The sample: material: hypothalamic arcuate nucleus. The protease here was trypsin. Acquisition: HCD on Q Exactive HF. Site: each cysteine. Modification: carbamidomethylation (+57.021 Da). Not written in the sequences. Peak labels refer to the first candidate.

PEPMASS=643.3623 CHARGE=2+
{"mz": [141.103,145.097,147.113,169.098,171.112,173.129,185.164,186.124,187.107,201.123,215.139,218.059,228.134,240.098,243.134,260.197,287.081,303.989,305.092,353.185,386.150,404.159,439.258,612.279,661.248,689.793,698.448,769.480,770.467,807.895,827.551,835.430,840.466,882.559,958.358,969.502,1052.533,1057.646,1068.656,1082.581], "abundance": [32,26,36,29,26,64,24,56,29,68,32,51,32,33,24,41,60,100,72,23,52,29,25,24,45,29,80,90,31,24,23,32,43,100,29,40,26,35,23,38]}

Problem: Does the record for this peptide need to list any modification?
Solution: None.

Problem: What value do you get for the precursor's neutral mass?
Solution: (m/z − 1.00728) × 2 = 1284.710 Da.

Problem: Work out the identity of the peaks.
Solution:
- y1, 147.113
- y2, 260.197
- y6, 698.448
- y7, 769.480
- y8, 882.559
- y10, 1068.656
- b2, 218.059
- b3, 305.092
- b4, 404.159
- b3-H2O, 287.081
- b4-H2O, 386.150
- internal PIID, 439.258

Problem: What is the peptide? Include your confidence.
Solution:
* CGSVIAPIIDLK: 0.99

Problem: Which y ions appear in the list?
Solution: y1, y2, y6, y7, y8 and y10.

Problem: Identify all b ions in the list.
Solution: b2, b3 and b4.

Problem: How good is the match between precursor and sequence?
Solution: The calculated m/z comes out at 643.3629, for an error of -0.9 ppm.

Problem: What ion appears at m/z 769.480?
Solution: m/z 769.480 is labelled y7, which refers to the last 7 residues (APIIDLK), charge 1+.